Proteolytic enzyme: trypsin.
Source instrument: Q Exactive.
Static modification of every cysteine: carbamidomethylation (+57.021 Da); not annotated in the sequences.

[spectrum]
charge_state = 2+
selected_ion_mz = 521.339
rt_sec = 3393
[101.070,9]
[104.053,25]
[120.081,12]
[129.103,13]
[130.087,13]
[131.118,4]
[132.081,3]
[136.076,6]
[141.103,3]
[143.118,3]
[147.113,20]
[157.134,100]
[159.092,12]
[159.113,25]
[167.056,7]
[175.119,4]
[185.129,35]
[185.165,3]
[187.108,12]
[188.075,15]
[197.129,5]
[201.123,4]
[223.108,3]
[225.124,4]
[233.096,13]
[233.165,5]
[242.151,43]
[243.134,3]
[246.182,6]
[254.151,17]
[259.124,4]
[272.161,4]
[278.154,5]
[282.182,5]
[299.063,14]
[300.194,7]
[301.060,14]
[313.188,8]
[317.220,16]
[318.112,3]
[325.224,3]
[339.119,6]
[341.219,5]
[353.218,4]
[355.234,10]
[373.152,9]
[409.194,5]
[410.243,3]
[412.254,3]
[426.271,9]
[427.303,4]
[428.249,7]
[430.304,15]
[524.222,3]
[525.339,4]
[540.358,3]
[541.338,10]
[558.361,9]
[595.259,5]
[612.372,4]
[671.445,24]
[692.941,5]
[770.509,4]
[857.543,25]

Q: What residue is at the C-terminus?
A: Lysine, written K.

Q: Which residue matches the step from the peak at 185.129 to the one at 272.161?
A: The gap amounts to 87.032; the matching residue is serine (S) at residue mass 87.032.

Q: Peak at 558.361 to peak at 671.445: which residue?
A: It works out to 113.084, which fits leucine or isoleucine (L/I) (residue mass 113.084).

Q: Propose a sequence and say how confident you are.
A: ALSVLQLAVK (high, 99%)

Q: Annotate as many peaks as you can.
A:
* 147.113 = y1
* 246.182 = y2
* 317.220 = y3
* 430.304 = y4
* 558.361 = y5
* 671.445 = y6
* 770.509 = y7
* 857.543 = y8
* 185.129 = b2
* 272.161 = b3
* 612.372 = b6
* 129.103 = y1-H2O
* 130.087 = y1-NH3
* 300.194 = y3-NH3
* 541.338 = y5-NH3
* 254.151 = b3-H2O
* 353.218 = b4-H2O
* 157.134 = a2
* 159.113 = internal SV-CO
* 187.108 = internal SV
* 201.123 = internal LS
* 242.151 = internal LQ
* 313.188 = internal QLA
* 341.219 = internal VLQ
* 355.234 = internal LQL
* 412.254 = internal QLAV
* 426.271 = internal LQLA
* 428.249 = internal SVLQ
* 101.070 = immonium Q

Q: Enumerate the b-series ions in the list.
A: b2, b3 and b6.

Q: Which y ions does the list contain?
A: y1, y2, y3, y4, y5, y6, y7 and y8.

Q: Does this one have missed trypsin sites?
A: No.

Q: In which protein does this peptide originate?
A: Cysteine--tRNA ligase (cysS, A0AA87TGE6, Treponema medium), residues 389 to 398.